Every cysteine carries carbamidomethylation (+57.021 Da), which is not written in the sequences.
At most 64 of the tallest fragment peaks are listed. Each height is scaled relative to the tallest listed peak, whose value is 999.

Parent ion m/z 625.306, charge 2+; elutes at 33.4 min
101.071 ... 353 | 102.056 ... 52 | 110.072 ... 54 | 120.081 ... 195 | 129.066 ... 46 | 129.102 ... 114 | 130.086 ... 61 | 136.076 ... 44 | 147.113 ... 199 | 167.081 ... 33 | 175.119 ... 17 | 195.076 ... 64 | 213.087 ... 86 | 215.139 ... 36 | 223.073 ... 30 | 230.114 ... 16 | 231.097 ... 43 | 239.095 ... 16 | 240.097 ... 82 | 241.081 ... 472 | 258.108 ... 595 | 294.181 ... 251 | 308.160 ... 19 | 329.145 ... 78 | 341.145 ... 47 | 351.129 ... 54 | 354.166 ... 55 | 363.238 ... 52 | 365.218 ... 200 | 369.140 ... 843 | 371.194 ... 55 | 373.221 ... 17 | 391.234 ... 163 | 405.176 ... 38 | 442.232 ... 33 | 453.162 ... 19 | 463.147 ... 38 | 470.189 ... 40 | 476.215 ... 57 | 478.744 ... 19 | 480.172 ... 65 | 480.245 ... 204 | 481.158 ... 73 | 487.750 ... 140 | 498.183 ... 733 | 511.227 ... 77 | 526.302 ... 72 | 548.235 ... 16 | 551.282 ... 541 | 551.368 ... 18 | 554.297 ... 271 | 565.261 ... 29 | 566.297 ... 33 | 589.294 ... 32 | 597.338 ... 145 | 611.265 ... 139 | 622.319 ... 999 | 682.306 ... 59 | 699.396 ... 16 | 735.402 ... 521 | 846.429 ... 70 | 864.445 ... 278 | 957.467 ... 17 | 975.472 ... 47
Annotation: 147.113 y1 +K; 294.181 y2 +F; 365.218 y3 +A; 480.245 y4 +D; 551.282 y5 +A; 622.319 y6 +A; 735.402 y7 +L; 864.445 y8 +E; 258.108 b2 +QE; 129.102 y1-H2O; 130.086 y1-NH3; 846.429 y8-H2O; 975.472 y9-NH3; 487.750 y9-H2O^2+; 240.097 b2-H2O; 241.081 b2-NH3; 369.140 b3-NH3; 498.183 b4-NH3; 611.265 b5-NH3; 682.306 b6-NH3; 101.071 a1; 230.114 a2; 329.145 int. AADA; 371.194 int. QEL; 405.176 int. ADAF; 442.232 int. QELA; 102.056 immonium E; 120.081 immonium F
Call: QEQELAADAFK
Probability: 99%
Modified residues: none; Theoretical neutral mass: 1248.5986 Da; Share of listed intensity explained: 79%; Neutral mass: 1248.597 Da; Residues the ladder does not order: Q1-E2

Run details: organism=Homo sapiens. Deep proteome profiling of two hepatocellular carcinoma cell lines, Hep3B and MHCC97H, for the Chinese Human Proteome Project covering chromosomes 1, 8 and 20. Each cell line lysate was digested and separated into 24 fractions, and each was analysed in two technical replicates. Sample details: run type: fraction series; strain: Hep3B; material: cells; health: hepatocellular carcinoma; method: Q Exactive, data-dependent LC-MS/MS; fraction: fraction 18. The fragments were produced by HCD.